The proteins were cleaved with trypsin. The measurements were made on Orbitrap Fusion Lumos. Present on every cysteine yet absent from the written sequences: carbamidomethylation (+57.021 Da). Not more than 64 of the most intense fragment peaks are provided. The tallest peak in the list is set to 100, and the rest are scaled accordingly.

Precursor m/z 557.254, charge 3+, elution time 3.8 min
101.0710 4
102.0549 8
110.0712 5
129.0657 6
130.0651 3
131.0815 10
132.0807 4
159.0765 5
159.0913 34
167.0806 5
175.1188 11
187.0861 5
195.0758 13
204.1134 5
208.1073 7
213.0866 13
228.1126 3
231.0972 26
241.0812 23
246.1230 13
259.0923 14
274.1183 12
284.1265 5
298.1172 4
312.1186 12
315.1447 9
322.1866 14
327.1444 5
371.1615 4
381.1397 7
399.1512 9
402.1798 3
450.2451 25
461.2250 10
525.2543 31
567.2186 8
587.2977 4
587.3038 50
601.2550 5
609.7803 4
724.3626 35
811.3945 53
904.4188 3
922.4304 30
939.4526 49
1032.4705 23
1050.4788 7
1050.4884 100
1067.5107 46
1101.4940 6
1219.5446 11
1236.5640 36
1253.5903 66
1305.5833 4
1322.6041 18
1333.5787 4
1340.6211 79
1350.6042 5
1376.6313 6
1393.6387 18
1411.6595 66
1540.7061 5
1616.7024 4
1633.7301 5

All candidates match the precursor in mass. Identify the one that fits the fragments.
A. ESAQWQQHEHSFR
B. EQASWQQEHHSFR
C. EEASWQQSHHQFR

Answer: C
Matching the b and y ions to the spectrum gives 3 for A, 3 for B and 13 for C.

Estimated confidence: almost certain
Peak labels:
- imm Q, 101.07
- a1, 102.05
- imm H, 110.07
- int(AS-CO), 131.08
- int(AS), 159.08
- imm W, 159.09
- y1, 175.12
- a2, 231.10
- b2-H2O, 241.08
- int(SW-CO), 246.12
- b2, 259.09
- int(SW), 274.12
- b3-H2O, 312.12
- int(WQ), 315.14
- y2, 322.19
- b4-H2O, 399.15
- int(SWQ), 402.18
- y3, 450.25
- y7-H2O++, 461.23
- y8-H2O++, 525.25
- y4, 587.30
- y5, 724.36
- y6, 811.39
- y7-NH3, 922.43
- y7, 939.45
- y8-NH3, 1050.49
- y8, 1067.51
- y9-NH3, 1236.56
- y9, 1253.59
- y10-H2O, 1322.60
- y10, 1340.62
- y11-H2O, 1393.64
- y11, 1411.66
- y12, 1540.71